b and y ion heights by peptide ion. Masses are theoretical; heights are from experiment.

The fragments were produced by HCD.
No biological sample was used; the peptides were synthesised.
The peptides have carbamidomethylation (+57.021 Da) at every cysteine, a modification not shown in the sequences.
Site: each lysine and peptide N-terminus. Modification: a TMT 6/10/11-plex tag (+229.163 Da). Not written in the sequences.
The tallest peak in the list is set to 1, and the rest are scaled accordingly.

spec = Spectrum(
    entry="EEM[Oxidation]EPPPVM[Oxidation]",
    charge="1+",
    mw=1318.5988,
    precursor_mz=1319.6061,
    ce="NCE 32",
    peaks={
    166.053: (0.02, "y(1)"),
    265.122: (0.02, "y(2)"),
    359.213: (0.09, "b(1)"),
    362.174: (0.11, "y(3)"),
    459.227: (0.36, "y(4)"),
    488.255: (0.22, "b(2)"),
    556.280: (1.00, "y(5)"),
    635.291: (0.14, "b(3)"),
    764.333: (0.73, "b(4)"),
    861.386: (0.37, "b(5)"),
    958.439: (0.04, "b(6)"),
    1154.560: (0.12, "b(8)")
}
)

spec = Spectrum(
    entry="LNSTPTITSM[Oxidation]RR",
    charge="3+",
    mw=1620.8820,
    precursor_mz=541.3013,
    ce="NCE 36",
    peaks={
    166.114: (0.09, "y(2)^2"),
    175.119: (0.55, "y(1)"),
    331.220: (0.05, "y(2)"),
    343.254: (0.18, "b(1)"),
    457.297: (0.23, "b(2)"),
    489.263: (0.09, "y(8)^2"),
    544.329: (0.45, "b(3)"),
    640.325: (0.05, "y(11)^2"),
    645.377: (1.00, "b(4)"),
    666.335: (0.05, "y(5)"),
    724.392: (0.09, "b(11)^2"),
    843.477: (0.41, "b(6)"),
    956.561: (0.09, "b(7)")
}
)

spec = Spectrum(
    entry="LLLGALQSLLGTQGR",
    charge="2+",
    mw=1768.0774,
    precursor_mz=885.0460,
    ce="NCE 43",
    peaks={
    175.119: (0.26, "y(1)"),
    232.140: (0.07, "y(2)"),
    343.254: (1.00, "b(1)"),
    360.199: (0.06, "y(3)"),
    456.338: (0.58, "b(2)"),
    461.247: (0.04, "y(4)"),
    518.268: (0.07, "y(5)"),
    569.422: (0.19, "b(3)"),
    626.444: (0.29, "b(4)"),
    631.352: (0.07, "y(6)"),
    697.481: (0.30, "b(5)"),
    744.436: (0.05, "y(7)"),
    810.565: (0.15, "b(6)"),
    831.468: (0.13, "y(8)"),
    938.624: (0.03, "b(7)"),
    959.527: (0.05, "y(9)"),
    1025.656: (0.04, "b(8)"),
    1072.611: (0.05, "y(10)"),
    1200.670: (0.15, "y(12)"),
    1313.754: (0.09, "y(13)"),
    1426.838: (0.07, "y(14)")
}
)

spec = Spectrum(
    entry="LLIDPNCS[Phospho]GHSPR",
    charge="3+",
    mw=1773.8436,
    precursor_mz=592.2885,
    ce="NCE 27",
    peaks={
    175.119: (0.04, "y(1)"),
    248.635: (0.02, "y(4)^2"),
    272.172: (0.12, "y(2)"),
    277.146: (0.03, "y(5)^2"),
    343.254: (0.02, "b(1)"),
    359.204: (0.12, "y(3)"),
    360.645: (0.02, "y(6)^2"),
    440.660: (0.03, "y(7)^2"),
    456.338: (0.09, "b(2)"),
    496.263: (0.02, "y(4)"),
    546.208: (0.76, "y(9)^2"),
    553.284: (0.05, "y(5)"),
    569.422: (0.10, "b(3)"),
    603.721: (0.02, "y(10)^2"),
    684.449: (1.00, "b(4)"),
    708.831: (0.02, "b(10)^2"),
    720.282: (0.02, "y(6)"),
    752.347: (0.01, "b(11)^2"),
    781.502: (0.02, "b(5)"),
    880.313: (0.02, "y(7)"),
    895.545: (0.07, "b(6)")
}
)